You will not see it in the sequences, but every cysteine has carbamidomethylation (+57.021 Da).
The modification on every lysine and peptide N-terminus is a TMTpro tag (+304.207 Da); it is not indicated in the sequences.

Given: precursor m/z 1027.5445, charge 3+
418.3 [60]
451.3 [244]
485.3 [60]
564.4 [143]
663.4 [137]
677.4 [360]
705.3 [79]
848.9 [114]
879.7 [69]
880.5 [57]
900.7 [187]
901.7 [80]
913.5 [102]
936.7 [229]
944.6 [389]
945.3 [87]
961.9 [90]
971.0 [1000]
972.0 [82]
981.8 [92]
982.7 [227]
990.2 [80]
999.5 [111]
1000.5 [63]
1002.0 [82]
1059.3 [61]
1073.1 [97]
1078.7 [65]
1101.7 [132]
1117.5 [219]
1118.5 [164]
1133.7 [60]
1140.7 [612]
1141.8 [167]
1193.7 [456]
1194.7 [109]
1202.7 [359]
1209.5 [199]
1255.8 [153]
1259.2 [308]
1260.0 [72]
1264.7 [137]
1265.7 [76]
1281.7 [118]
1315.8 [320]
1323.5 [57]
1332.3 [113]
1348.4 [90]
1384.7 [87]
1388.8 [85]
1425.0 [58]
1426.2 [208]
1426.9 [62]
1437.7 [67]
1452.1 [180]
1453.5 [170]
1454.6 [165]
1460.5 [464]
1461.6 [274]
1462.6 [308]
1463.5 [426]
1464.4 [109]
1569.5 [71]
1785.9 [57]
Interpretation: IGSDGSQEDAKEDGFGSEVIK (confidence 99%)
Calculated monoisotopic mass: 3079.6131 Da
Precursor mass error: -0.5 ppm
Cleavages seen: 14 of 20
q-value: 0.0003
From protein: Zinc finger protein 711 (ZNF711, Q9Y462)
Assigned peaks:
451.3	y1
564.4	y2
663.4	y3
879.7	y5
936.7	y6
1140.7	y8
1255.8	y9
1384.7	y10
944.6	y12++
1002.0	y13++
1202.7	y17++
1332.3	y20++
418.3	b1
677.4	b4
1078.7	b8
1193.7	b9
1264.7	b10
848.9	b11++
913.5	b12++
971.0	b13++
999.5	b14++
1073.1	b15++
1101.7	b16++
1209.5	b18++
1259.2	b19++
1315.8	b20++
1141.8	y8 isotope
1194.7	b9 isotope
1265.7	b10 isotope

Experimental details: Derived from Homo sapiens. Experimental condition: strain: HEK293T; material: cell lysate, soluble fraction after heating; treatment: thermal gradient 42-62 °C (PISA); fraction: 2. Digest: trypsin. These are CID spectra acquired on Orbitrap Eclipse. Fragment masses are of low resolution, good to about 0.5 m/z.